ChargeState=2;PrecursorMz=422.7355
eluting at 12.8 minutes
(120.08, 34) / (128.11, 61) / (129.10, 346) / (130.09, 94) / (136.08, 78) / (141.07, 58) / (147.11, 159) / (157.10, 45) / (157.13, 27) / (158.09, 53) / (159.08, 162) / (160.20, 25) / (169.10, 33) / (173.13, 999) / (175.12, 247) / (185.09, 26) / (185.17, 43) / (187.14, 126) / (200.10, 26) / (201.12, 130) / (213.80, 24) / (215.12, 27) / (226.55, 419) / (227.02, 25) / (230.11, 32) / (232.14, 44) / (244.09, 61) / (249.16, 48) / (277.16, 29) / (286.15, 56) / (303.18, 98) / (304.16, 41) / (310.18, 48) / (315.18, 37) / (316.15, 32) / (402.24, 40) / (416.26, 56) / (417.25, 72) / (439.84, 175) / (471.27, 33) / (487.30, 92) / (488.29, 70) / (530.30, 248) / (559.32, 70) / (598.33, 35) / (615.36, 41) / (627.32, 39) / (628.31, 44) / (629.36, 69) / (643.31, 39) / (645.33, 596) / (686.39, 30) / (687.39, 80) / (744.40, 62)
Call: TGAQAIAGR, probability 99%
PTMs: none; Formula: C34H61N13O12; Bonds covered: 7 of 8; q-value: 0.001; Observed mass: 843.456 Da; Peptide ends: one end was not made by the enzyme; Order not shown by the fragments: T1-G2
Annotated peaks:
| m/z | ion |
|---|---|
| 175.12 | y1 |
| 159.08 | b2 |
| 303.18 | y3 |
| 487.30 | y5 |
| 141.07 | b2-H2O |
| 286.15 | y3-NH3 |
| 416.26 | y4 |
| 158.09 | y1-NH3 |
| 232.14 | y2 |
| 615.36 | y6 |
| 598.33 | y6-NH3 |
| 230.11 | b3 |
| 686.39 | y7 |
| 215.12 | y2-NH3 |

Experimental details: The analysed material came from Fomitopsis pinicola. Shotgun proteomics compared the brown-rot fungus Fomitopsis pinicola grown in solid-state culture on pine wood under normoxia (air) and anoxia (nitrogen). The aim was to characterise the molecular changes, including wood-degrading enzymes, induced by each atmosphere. enzyme=trypsin. Mass spectrometer: Orbitrap Exploris 480.